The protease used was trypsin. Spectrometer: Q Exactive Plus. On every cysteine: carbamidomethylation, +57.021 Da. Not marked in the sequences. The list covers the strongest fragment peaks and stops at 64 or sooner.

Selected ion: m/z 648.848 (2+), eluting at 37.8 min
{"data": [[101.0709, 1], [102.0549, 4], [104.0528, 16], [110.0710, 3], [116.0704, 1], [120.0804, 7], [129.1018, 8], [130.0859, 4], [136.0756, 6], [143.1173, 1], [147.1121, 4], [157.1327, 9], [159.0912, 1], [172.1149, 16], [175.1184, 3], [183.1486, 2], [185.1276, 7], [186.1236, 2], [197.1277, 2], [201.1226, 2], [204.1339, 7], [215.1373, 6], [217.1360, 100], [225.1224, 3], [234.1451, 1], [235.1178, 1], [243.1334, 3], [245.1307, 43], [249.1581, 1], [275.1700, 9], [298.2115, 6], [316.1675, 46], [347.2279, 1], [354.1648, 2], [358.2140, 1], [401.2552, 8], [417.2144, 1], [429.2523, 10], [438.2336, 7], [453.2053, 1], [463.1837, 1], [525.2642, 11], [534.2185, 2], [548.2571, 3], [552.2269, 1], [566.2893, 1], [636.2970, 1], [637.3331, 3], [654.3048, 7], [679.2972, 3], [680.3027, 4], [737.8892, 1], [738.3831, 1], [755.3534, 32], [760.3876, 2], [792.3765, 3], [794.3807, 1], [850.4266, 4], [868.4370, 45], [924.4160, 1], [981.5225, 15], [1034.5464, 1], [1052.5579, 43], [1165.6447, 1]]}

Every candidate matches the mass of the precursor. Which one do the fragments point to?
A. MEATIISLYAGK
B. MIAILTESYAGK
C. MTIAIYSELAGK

Answer: B
The matched b and y ions number 5 for A, 14 for B and 5 for C.

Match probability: 99%
Assignments: 102.0549 -> immonium E, 104.0528 -> immonium M, 129.1018 -> y1-H2O, 130.0859 -> y1-NH3, 136.0756 -> immonium Y, 147.1121 -> y1, 157.1327 -> internal-IA-CO, 185.1276 -> internal-IA, 186.1236 -> y2-H2O, 197.1277 -> internal-LT-H2O, 204.1339 -> y2, 215.1373 -> internal-LT, 217.1360 -> a2, 245.1307 -> b2, 275.1700 -> y3, 298.2115 -> internal-IAI, 316.1675 -> b3, 401.2552 -> a4, 429.2523 -> b4, 438.2336 -> y4, 525.2642 -> y5, 636.2970 -> y6-H2O, 654.3048 -> y6, 755.3534 -> y7, 850.4266 -> y8-H2O, 868.4370 -> y8, 981.5225 -> y9, 1034.5464 -> y10-H2O, 1052.5579 -> y10, 1165.6447 -> y11